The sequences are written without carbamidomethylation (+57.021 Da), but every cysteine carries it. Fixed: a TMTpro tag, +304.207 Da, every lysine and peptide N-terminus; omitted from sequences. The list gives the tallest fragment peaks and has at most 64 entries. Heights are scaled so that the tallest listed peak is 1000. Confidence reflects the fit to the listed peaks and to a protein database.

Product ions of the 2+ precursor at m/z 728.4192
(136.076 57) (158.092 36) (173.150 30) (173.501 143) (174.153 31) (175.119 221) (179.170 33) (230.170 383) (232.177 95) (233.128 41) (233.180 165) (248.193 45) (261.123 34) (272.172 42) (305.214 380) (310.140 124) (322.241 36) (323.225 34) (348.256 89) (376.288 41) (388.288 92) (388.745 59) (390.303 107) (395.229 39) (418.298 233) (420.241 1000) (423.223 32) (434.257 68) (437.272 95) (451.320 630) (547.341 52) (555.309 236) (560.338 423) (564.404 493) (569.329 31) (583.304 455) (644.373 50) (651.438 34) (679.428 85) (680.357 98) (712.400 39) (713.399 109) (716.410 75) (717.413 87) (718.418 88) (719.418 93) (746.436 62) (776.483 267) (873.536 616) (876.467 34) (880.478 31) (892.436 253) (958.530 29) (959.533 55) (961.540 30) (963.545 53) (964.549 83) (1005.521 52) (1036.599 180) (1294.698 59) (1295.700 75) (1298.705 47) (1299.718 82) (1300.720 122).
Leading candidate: DYPPDIK
ID confidence: 99%
Modifications: only the fixed ones; Chemical formula: C55[13C]14H108N10[15N]4O19; Monoisotopic mass: 1454.8266 Da; Mass error: -1.9 ppm; Cleavages seen: 6 of 6; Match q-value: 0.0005; From protein: Modulator of VRAC current 1 (Mlc1, D4ABB2); Protein's organism: Rattus norvegicus; Residues the ladder does not order: none
Peaks accounted for:
- 136.076: imm(Y)
- 233.128: internal YP-CO
- 261.123: internal YP
- 305.214: whole tag
- 310.140: internal PPD
- 388.745: y4++
- 420.241: b1
- 423.223: internal PPDI
- 437.272: y5++
- 451.320: y1
- 555.309: a2
- 564.404: y2
- 583.304: b2
- 679.428: y3
- 680.357: b3
- 719.418: p-H2O++
- 776.483: y4
- 873.536: y5
- 892.436: b5
- 1005.521: b6
- 1036.599: y6

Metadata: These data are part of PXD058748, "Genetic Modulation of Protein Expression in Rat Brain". The sample is from Rattus norvegicus. The sample: material: whole brain. Proteins were cut into peptides with trypsin. Spectra from Orbitrap Fusion, fragmentation method HCD.